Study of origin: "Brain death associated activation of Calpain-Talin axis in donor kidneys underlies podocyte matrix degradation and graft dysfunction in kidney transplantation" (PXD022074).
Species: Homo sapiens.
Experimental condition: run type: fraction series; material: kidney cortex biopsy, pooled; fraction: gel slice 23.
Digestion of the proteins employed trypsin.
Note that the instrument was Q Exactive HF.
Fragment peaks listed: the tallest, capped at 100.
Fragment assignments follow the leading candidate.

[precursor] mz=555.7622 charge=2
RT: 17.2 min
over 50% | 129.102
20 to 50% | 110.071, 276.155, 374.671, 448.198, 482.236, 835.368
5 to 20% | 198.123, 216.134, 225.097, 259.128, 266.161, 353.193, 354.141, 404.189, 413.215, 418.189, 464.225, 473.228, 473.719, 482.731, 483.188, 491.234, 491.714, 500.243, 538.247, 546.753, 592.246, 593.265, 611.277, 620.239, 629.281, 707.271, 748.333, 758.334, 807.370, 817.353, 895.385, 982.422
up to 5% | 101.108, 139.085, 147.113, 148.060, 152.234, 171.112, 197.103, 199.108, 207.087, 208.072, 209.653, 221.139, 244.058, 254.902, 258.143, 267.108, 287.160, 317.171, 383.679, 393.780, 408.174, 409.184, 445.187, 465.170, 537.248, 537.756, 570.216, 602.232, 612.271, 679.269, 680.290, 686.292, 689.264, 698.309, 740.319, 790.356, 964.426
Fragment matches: 101.108 (a1); 110.071 (imm. H); 148.060 (y1); 197.103 (int(SH-CO)); 198.123 (b2-H2O); 199.108 (b2-NH3); 207.087 (int(SH-H2O)); 216.134 (b2); 225.097 (int(SH)); 258.143 (y2-H2O); 259.128 (y2-NH3); 266.161 (int(HK)); 267.108 (int(HE)); 276.155 (y2); 353.193 (b3); 354.141 (int(SHE)); 409.184 (b7-H2O 2+); 413.215 (y3); 418.189 (b7 2+); 448.198 (y7 2+); 464.225 (b4-H2O); 473.228 (b8-H2O 2+); 473.719 (b8-NH3 2+); 482.236 (b4); 491.714 (y8 2+); 500.243 (y4); 546.753 (p-H2O 2+); 593.265 (b5-H2O); 611.277 (b5); 629.281 (y5); 698.309 (b6); 740.319 (y6-H2O); 758.334 (y6); 807.370 (a7); 817.353 (b7-H2O); 835.368 (b7); 895.385 (y7); 982.422 (y8)
First choice: KSHEESHKE
Match probability: 99%
Alternatives: nothing close
Calculated monoisotopic mass: 1109.5102 Da
Explained intensity: 63%
Bonds covered: 8 of 8
Protein match: Protein S100-A8 (S100A8, P05109)
Location: 85-93
Species: Homo sapiens
Precursor neutral mass: 1109.510 Da
Order taken from the database: none